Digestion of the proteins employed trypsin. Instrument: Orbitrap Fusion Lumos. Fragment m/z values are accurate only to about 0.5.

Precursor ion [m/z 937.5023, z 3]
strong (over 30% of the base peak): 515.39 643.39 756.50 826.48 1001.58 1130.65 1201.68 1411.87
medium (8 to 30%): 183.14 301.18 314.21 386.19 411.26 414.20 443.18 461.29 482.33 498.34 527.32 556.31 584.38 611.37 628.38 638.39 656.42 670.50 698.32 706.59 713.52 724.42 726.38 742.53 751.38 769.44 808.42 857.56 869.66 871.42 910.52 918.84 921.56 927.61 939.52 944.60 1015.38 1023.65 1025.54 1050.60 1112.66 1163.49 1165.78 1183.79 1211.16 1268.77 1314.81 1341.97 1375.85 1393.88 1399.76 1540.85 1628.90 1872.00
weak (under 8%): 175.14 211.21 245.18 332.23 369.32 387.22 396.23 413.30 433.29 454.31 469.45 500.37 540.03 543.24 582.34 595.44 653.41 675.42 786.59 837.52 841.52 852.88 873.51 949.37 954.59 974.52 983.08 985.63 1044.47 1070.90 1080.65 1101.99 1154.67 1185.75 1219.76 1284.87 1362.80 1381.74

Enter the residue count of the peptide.
Length: 28 residues.

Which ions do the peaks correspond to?
mz,ion
175.14,y1
301.18,b4
369.32,y3-H2O
386.19,a5
396.23,b5-H2O
414.20,b5
498.34,y5-NH3
515.39,y5
527.32,b6
628.38,a7
638.39,b7-H2O
643.39,y6
656.42,b7
706.59,y14++
751.38,b8-H2O
756.50,y7
769.44,b8
808.42,b9-H2O
826.48,b9
857.56,y8
921.56,b10-H2O
927.61,y9-NH3 or y18-H2O++
939.52,b10
944.60,y9
1001.58,y10
1112.66,y11-H2O
1130.65,y11
1201.68,y12
1314.81,y13
1381.74,b14-H2O
1399.76,b14
1411.87,y14
1540.85,y15
1872.00,y18

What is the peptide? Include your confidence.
{"GGADIIELGLPFSEPIAEGSTIQGALVR": "99%"}

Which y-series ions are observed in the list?
y1, y5, y6, y7, y8, y9, y10, y11, y12, y13, y14, y15 and y18.